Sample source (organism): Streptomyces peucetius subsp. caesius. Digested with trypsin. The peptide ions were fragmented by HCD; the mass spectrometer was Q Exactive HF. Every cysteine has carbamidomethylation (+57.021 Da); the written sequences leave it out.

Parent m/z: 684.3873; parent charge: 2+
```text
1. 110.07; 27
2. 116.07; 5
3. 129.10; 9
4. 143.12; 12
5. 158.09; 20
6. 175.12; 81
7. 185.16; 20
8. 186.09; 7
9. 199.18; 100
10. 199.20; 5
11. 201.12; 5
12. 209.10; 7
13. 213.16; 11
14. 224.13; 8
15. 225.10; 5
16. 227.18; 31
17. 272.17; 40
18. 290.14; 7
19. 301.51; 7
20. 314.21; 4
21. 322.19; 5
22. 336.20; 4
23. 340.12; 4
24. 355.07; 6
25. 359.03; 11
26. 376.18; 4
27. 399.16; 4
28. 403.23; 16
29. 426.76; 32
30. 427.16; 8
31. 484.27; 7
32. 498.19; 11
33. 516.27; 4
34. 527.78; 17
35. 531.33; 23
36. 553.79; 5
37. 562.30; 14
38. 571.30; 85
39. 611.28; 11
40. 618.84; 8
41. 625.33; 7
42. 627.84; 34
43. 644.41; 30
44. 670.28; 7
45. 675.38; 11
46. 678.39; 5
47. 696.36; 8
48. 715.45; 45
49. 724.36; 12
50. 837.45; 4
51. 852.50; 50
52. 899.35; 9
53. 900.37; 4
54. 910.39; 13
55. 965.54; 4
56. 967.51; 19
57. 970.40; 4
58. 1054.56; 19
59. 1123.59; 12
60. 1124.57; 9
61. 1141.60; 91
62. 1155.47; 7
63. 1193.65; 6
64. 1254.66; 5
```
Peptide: no peptide assigned
Observed mass: 1366.760 Da